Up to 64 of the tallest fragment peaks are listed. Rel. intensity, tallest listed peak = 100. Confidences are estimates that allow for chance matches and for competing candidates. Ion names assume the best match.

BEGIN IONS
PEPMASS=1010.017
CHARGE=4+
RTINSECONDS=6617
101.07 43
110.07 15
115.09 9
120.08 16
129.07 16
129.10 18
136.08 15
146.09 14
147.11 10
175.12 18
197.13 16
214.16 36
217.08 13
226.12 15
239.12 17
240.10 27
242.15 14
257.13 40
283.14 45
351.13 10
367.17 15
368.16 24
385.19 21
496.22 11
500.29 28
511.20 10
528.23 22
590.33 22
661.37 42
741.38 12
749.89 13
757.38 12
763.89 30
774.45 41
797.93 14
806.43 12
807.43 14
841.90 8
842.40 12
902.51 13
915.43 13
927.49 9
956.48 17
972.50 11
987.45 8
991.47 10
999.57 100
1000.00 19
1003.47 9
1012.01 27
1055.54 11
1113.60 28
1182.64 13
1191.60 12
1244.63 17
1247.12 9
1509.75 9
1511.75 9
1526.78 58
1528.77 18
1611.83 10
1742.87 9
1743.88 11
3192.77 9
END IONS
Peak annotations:
- 175.12: y1
- 590.33: y5
- 661.37: y6
- 774.45: y7
- 902.51: y8
- 999.57: y9
- 500.29: y9++
- 1113.60: y10
- 1526.78: y14
- 763.89: y14++
- 242.15: b2
- 972.50: b8
- 1182.64: b10
- 749.89: b13++
- 806.43: b14++
- 1509.75: y14-NH3
- 741.38: b13-NH3++
- 797.93: b14-NH3++
- 1055.54: b18-NH3++
- 1247.12: b21-H2O++
- 101.07: a1
- 214.16: a2
- 217.08: int(SE)
- 226.12: int(QP)
- 257.13: int(QQ)
- 283.14: int(QPG)
- 385.19: int(QQQ)
- 528.23: int(PGQMN)
Match: QISEMLNRPISTQLMQQQQQQPGQMNPQLANSLTR
Match confidence: 0.90
Formula: C167H282N54O56S3 | Monoisotopic mass: 4036.0041 Da | Explained intensity: 60% | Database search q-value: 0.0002 | Protein match: Protein transport protein SEC23 (SEC23, Q5A455) | Location: 193-227

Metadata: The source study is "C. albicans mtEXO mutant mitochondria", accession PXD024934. Sample: Candida albicans. Experimental condition: material: isolated mitochondria; extract: FASP trypsin digest. Protease for the digest: trypsin. Acquired on LTQ Orbitrap Elite with HCD.